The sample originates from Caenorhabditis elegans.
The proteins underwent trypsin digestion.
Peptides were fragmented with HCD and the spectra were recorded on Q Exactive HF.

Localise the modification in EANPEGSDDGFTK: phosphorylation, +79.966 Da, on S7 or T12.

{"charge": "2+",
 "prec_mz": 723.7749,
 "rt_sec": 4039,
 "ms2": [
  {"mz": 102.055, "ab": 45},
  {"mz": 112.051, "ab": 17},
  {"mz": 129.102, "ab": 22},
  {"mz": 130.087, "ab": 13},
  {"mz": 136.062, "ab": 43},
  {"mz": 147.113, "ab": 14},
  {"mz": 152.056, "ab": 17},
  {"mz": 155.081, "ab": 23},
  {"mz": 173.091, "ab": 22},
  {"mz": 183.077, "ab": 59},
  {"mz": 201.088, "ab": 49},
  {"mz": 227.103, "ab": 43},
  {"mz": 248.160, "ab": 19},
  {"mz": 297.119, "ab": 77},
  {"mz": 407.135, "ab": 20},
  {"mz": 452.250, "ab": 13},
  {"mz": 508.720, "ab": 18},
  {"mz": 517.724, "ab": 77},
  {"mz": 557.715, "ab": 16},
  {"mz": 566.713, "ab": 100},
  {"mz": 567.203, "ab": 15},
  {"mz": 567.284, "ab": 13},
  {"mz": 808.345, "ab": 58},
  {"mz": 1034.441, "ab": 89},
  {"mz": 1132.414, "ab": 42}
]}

The fragment evidence, y2 at 248.160, y4 at 452.250 and y5 at 567.284, agrees with S7 but not with T12. The peptide is EANPEGS[Phospho]DDGFTK, with the modification on S7.

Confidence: 99%
Fragment annotation:
- a1, 102.055
- y1-H2O, 129.102
- y1-NH3, 130.087
- y1, 147.113
- a2, 173.091
- b2-H2O, 183.077
- b2, 201.088
- internal PE, 227.103
- y2, 248.160
- b3-H2O, 297.119
- y4, 452.250
- y10-H3PO4++, 517.724
- y10-H2O++, 557.715
- y10++, 566.713
- y5, 567.284
- y8-H3PO4, 808.345
- y10-H3PO4, 1034.441
- y10, 1132.414